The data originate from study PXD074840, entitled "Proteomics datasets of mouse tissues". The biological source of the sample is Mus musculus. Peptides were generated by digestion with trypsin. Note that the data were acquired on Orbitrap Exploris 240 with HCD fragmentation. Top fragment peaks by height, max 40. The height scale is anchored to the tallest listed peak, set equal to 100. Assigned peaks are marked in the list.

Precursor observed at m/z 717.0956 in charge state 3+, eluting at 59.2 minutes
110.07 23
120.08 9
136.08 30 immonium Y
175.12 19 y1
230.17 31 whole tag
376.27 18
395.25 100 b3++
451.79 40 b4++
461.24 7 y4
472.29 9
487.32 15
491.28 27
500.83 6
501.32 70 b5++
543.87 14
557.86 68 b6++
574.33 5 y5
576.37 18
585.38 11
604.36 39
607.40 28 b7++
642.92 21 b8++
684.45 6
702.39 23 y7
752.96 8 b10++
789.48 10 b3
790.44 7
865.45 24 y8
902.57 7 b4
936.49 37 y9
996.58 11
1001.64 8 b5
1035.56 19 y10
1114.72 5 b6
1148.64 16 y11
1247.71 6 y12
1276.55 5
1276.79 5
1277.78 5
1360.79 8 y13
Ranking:
- [TMT6plex]-SK[TMT6plex]DIVLVAYGALGTQR (very strong)
PTMs: a TMT 6/10/11-plex tag on the N-terminus and a TMT 6/10/11-plex tag on K2 | Elemental formula: C91[13C]8H167N23[15N]2O27 | Error: -1.1 ppm | Share of listed intensity explained: 72% | Bonds covered: 11 of 15 | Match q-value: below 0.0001 | Residues the ladder does not order: S1-D3, G13-Q15